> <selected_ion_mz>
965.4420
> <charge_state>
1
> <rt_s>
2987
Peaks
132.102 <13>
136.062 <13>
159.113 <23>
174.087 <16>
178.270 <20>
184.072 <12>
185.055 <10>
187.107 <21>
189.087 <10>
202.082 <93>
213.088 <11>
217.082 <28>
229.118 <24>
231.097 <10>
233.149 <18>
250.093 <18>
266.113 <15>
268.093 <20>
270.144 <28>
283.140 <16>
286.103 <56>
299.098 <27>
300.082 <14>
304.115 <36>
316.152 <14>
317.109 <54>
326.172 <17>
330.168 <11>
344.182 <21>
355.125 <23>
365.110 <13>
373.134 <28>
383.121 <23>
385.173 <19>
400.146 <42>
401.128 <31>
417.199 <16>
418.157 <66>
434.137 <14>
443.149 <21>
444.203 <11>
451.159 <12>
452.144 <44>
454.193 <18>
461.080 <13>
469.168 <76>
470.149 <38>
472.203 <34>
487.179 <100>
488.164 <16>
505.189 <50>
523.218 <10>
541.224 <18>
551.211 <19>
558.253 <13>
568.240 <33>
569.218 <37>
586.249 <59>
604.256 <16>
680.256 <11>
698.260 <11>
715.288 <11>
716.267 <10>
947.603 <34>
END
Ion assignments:
ion	m/z
y1 +L	132.102
y2 +T	233.149
b2 +NS	202.082
b3 +D	317.109
b4 +T	418.157
b5 +S	505.189
b6 +V	604.256
y3-H2O	344.182
b4-H2O	400.146
b4-NH3	401.128
b5-H2O	487.179
b5-NH3	488.164
b6-H2O	586.249
b7-H2O	715.288
b7-NH3	716.267
a2	174.087
internal-SDT-H2O	286.103
internal-SDT	304.115
internal-SVE	316.152
internal-VET	330.168
internal-TSVE	417.199
Top candidate: NSDTSVETL
Posterior probability: 99%
Mods: none
Theoretical neutral mass: 964.4349 Da
Precursor mass error: -0.2 ppm
Bond coverage: 7 of 8
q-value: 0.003
Protein: Rho GTPase-activating protein 15 (ARHGAP15, Q53QZ3)

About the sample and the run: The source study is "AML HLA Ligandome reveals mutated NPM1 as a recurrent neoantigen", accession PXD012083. Taxonomy: Homo sapiens. Cell lysis, HLA class I capture with W6/32 or HLA-DR capture with L243 on Protein A Sepharose, acetic acid elution, MWCO filtration, C18 StageTip desalting; nanoLC-MS/MS on in-house C18 columns, Orbitrap Elite (patients) or Fusion Lumos (cell lines). The workflow contained no protease digestion step. Fragmentation: HCD.